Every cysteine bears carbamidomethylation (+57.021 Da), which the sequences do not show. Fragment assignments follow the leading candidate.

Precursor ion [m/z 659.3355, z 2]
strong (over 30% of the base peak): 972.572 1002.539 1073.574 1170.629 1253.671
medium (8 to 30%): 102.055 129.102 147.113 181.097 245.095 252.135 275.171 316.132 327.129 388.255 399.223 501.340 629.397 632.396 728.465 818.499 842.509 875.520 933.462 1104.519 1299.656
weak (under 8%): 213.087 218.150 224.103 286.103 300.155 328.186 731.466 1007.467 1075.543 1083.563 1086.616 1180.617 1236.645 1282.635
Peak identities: 147.11 [y1 +K]; 218.15 [y2 +A]; 275.17 [y3 +G]; 388.26 [y4 +L]; 501.34 [y5 +L]; 629.40 [y6 +Q]; 728.47 [y7 +V]; 842.51 [y8 +N]; 1002.54 [y9 +C]; 1073.57 [y10 +A]; 1170.63 [y11 +P]; 245.10 [b2 +M[Oxidation]P]; 316.13 [b3 +A]; 129.10 [y1-18]; 181.10 [b2-64]; 252.14 [b3-64]
Candidate peptides:
#1 M[Oxidation]PACNVQLLGAK - secure, 99%
PTMs: oxidation on M1 | Molecular formula: C55H96N16O17S2 | Calculated monoisotopic mass: 1316.6581 Da | Backbone bonds with an ion: 11 of 11 | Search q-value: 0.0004 | Residues the ladder does not order: none

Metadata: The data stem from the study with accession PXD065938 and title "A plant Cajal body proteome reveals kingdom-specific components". Species: Nicotiana benthamiana. Sample conditions: material: leaf nuclear fractions and isolated Cajal bodies; extract: fluorescence-activated sorted nuclei and particles, crosslink reversed; method: label-free, Orbitrap Exploris 480, top20 HCD; pooled peak list. The peptides come from proteins digested with trypsin. The software merged each recognised isotope cluster into one peak at charge 1.